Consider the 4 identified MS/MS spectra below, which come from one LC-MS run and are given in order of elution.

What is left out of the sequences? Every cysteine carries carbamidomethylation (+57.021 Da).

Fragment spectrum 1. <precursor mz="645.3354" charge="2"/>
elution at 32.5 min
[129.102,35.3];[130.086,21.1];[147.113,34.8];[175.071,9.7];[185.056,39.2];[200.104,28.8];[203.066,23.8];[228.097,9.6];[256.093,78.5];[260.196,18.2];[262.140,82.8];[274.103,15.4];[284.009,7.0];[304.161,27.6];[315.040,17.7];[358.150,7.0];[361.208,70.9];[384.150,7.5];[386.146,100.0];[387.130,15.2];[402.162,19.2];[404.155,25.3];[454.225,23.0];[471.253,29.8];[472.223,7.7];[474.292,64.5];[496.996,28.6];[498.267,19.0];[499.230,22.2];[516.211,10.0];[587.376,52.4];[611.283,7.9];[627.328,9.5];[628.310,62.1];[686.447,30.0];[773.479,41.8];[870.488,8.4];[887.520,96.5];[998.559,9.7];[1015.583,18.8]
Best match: DSAQNSVIIVDK at M+1 (90%)
Mods: none; Explained intensity: 65%; Cleavages seen: 10 of 11; Source protein: Transferrin receptor protein 1 (TFRC, P02786)
Peak identities: {"y8": 887.520, "y2": 262.140, "b3-H2O": 256.093, "y3": 361.208, "y4": 474.292, "y5": 587.376, "y7": 773.479, "b2-H2O": 185.056, "y1-H2O": 129.102, "y1": 147.113, "y6": 686.447, "internal AQ": 200.104, "b2": 203.066, "y1-NH3": 130.086, "b4": 402.162, "y9": 1015.583, "b3": 274.103, "b5": 516.211, "a2": 175.071, "y9-NH3": 998.559, "y8-NH3": 870.488, "b4-H2O": 384.150}

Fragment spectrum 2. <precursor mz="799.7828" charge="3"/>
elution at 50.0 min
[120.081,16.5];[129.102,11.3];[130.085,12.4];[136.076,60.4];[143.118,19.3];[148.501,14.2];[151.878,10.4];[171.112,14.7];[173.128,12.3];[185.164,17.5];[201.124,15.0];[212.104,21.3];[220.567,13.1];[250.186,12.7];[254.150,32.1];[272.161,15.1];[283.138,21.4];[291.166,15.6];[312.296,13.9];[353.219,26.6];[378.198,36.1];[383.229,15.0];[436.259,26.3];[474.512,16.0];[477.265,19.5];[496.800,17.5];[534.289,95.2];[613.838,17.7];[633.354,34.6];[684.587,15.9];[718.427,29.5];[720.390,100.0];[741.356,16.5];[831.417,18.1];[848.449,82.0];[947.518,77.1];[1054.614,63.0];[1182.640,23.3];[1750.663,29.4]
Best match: VRREGVKVMPNAIVQSVGVSSGK (90%)
Mods: none; Explained intensity: 51%; Cleavages seen: 8 of 22; Source protein: Apoptosis-inducing factor 1, mitochondrial (AIFM1, O95831)
Peak identities: {"y8": 720.390, "y6": 534.289, "y9": 848.449, "y10": 947.518, "y4": 378.198, "y7": 633.354, "internal PNA": 283.138, "internal PN": 212.104, "y5": 477.265, "y9-NH3": 831.417, "b2-NH3^2+": 120.081, "y3": 291.166, "y1-NH3": 130.085, "y1-H2O": 129.102}

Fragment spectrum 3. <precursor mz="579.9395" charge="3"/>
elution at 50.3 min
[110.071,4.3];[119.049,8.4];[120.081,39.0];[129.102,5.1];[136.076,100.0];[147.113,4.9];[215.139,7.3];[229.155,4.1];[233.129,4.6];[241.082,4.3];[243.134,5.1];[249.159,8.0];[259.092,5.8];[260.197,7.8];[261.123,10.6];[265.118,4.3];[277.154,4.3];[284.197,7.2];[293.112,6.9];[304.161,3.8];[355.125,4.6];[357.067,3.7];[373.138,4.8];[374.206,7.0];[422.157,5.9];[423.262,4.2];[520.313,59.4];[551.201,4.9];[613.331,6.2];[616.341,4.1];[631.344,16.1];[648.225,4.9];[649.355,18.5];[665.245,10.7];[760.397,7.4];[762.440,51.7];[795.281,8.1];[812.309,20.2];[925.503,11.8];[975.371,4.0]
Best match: YEEENFYLEPYLK at M+1 (90%)
Mods: none; Explained intensity: 89%; Cleavages seen: 11 of 12; Source protein: Cytochrome b-c1 complex subunit 7 (UQCRB, P14927)
Peak identities: {"immonium Y": 136.076, "y4": 520.313, "y6": 762.440, "immonium F": 120.081, "b6": 812.309, "y5": 649.355, "y5-H2O": 631.344, "y7": 925.503, "b5": 665.245, "internal PY": 261.123, "b6-NH3": 795.281, "internal YL-CO": 249.159, "y2": 260.197, "internal LE-CO": 215.139, "internal PYL": 374.206, "b2": 293.112, "b3": 422.157, "internal EE": 259.092, "y1-H2O": 129.102, "internal LE": 243.134, "y1": 147.113, "b4": 551.201, "internal EEN": 373.138, "internal EEN-H2O": 355.125, "internal PY-CO": 233.129, "internal EE-H2O": 241.082, "internal YL": 277.154, "a2": 265.118, "y3": 423.262, "b7": 975.371}

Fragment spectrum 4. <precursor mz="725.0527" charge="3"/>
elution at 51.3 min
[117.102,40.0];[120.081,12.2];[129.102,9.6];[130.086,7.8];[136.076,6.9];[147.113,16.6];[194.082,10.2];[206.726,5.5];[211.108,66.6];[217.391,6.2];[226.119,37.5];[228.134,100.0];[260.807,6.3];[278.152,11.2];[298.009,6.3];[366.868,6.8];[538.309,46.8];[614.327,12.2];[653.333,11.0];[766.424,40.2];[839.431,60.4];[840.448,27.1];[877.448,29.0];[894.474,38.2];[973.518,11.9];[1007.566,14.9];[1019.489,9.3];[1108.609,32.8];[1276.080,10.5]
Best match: VQTERPQPQTLQLDFLMK at M+1 (90%)
Mods: none; Explained intensity: 79%; Cleavages seen: 11 of 17; Source protein: Dynactin subunit 6 (DCTN6, O00399)
Peak identities: {"b2": 228.134, "b2-NH3": 211.108, "b7": 839.431, "y4": 538.309, "y6": 766.424, "y7": 894.474, "internal PQ": 226.119, "y9": 1108.609, "y7-NH3": 877.448, "y1": 147.113, "y8": 1007.566, "b5": 614.327, "immonium F": 120.081, "y2": 278.152, "y5": 653.333, "y1-H2O": 129.102, "y1-NH3": 130.086}

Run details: Source organism: Homo sapiens. The proteins had been digested by trypsin. How were the ions fragmented? By HCD.